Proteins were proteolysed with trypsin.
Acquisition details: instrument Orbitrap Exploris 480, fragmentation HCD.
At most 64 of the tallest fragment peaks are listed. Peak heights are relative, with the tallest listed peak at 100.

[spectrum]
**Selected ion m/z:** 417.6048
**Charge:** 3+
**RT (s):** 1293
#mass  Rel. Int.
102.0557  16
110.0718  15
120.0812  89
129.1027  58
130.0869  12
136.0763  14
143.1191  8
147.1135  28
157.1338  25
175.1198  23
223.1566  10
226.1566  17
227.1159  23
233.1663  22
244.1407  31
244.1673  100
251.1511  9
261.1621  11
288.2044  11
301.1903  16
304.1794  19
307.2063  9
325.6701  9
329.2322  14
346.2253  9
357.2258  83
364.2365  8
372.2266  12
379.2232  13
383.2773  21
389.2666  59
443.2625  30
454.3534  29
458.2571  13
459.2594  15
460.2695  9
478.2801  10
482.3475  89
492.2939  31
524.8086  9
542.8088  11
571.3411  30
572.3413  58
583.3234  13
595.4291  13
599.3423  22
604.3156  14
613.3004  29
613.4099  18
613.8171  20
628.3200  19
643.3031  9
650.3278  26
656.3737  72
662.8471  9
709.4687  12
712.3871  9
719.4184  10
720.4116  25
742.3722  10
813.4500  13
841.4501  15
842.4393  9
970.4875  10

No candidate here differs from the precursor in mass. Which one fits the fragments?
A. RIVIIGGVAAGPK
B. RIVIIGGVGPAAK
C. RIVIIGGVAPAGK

RIVIIGGVAAGPK (A). Matched ions (b and y): 10 for A, 7 for B and 8 for C.

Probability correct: 0.98
Peak identities:
y1-H2O	129.1027
y1-NH3	130.0869
y1	147.1135
y2-H2O	226.1566
b4-NH3 2+	233.1663
y2	244.1673
y3	301.1903
y4	372.2266
y5	443.2625
a4	454.3534
b4	482.3475
b5	595.4291
y7	599.3423
y8	656.3737
b7	709.4687